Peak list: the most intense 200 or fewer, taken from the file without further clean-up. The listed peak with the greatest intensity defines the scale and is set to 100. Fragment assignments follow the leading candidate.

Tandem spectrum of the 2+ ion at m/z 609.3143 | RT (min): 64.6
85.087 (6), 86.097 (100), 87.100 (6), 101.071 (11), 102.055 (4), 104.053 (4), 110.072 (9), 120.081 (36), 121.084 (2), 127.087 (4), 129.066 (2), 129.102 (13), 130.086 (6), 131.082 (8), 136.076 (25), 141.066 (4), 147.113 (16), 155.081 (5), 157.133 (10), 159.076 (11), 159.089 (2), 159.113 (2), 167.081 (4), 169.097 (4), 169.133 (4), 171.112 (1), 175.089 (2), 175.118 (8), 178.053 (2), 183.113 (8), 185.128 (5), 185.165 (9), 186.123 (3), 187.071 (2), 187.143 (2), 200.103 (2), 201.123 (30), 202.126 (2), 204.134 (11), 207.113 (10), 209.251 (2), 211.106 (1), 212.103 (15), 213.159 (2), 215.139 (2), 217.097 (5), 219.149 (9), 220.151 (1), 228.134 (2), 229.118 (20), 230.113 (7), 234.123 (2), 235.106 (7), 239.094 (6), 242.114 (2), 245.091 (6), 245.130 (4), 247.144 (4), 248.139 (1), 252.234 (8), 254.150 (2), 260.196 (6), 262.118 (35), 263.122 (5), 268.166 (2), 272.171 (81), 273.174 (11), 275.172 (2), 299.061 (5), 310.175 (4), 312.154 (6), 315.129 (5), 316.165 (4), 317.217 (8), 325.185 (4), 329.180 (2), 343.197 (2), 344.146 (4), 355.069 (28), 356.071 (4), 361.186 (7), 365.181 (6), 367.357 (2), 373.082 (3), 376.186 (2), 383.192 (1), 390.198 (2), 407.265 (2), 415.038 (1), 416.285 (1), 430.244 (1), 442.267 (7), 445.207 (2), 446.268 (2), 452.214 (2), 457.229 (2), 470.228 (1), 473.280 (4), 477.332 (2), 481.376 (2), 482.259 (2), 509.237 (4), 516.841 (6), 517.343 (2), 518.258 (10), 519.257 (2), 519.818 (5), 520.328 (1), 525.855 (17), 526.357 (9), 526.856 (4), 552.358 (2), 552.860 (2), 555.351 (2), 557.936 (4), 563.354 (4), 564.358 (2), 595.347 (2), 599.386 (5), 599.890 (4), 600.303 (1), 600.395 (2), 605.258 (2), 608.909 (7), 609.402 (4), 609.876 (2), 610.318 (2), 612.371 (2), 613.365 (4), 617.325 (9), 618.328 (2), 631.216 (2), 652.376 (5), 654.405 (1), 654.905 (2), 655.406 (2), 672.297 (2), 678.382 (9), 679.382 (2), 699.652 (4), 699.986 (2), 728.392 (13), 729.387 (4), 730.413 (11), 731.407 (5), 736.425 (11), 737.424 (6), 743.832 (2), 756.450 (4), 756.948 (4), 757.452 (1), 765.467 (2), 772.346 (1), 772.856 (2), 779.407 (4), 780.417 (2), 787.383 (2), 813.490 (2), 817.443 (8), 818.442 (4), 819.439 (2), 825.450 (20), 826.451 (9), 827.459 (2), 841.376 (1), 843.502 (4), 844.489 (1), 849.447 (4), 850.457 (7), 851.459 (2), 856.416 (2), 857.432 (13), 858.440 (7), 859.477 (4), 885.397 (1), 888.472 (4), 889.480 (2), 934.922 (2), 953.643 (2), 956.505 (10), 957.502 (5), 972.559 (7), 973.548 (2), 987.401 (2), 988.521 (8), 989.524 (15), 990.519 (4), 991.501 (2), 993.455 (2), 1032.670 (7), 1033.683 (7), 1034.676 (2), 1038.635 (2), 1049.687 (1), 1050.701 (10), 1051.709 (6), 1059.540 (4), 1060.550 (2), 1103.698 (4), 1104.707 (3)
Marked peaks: [(86.097, "imm. L/I"), (87.100, "imm. L/I 13C"), (120.081, "imm. F"), (121.084, "imm. F 13C"), (129.102, "y_1-H2O+"), (130.086, "y_1-NH3+"), (131.082, "a_2+"), (136.076, "imm. Y"), (141.066, "b_2-H2O+"), (147.113, "y_1+"), (159.076, "b_2+"), (186.123, "y_2-H2O+"), (204.134, "y_2+"), (212.103, "b_3-H2O+"), (230.113, "b_3+"), (317.217, "y_3+"), (416.285, "y_4+"), (509.237, "int(FDFV)"), (563.354, "y_5+"), (564.358, "y_5+ 13C"), (600.303, "parent-H2O++"), (678.382, "y_6+"), (679.382, "y_6+ 13C"), (825.450, "y_7+"), (826.451, "y_7+ 13C"), (827.459, "y_7+ 13C2"), (988.521, "y_8+"), (1059.540, "y_9+"), (1060.550, "y_9+ 13C")]
Likeliest peptide: ASAYFDFVIGK [0.99]
Mods: none; Chemical formula: C59H84N12O16; Error: +1.0 ppm; Matched intensity: 28%; Backbone bonds with an ion: 9 of 10; Neutral mass: 1216.614 Da; Order not shown by the fragments: A1-S2

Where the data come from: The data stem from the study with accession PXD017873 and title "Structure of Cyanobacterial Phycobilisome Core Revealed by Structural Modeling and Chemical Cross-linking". organism=Synechocystis sp. PCC 6803 substr. GT-S. Sample conditions: treatment: BS3 chemical cross-linking. Proteolysis was carried out with trypsin. The spectra were recorded on Q Exactive HF.